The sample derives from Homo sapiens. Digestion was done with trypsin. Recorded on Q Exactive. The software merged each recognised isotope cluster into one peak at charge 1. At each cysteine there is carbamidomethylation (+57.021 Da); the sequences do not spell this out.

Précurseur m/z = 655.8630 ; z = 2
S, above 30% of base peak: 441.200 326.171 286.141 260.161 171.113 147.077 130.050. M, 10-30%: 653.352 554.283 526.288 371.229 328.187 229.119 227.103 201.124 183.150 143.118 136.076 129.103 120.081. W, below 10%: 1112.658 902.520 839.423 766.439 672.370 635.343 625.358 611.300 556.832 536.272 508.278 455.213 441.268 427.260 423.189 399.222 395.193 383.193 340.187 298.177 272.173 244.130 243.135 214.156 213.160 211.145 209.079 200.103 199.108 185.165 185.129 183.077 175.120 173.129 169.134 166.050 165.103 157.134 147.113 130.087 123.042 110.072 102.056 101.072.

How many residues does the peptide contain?
A total of 12 residues.

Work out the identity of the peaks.
147.077 [y1], 260.161 [y2], 171.113 [b2], 286.141 [b3], 399.222 [b4], 839.423 [b8], 130.050 [y1-17], 243.135 [y2-17], 143.118 [a2], 371.229 [a4], 183.150 [int. IP-28], 185.165 [int. LV-28], 199.108 [int. PE-28], 201.124 [int. LD-28], 211.145 [int. IP], 213.160 [int. LV], 227.103 [int. PE], 229.119 [int. LD], 326.171 [int. DIP], 328.187 [int. VDL], 340.187 [int. IPE], 427.260 [int. VDLV], 441.200 [int. PEVD], 455.213 [int. DIPE], 554.283 [int. PEVDL], 653.352 [int. PEVDLV], 101.072 [Imm-Q], 102.056 [Imm-E]

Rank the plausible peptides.
GLDIPEVDLVIQ [0.99]

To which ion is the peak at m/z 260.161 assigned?
m/z 260.161 is identified as y2, representing the last 2 residues (IQ), charge 1+.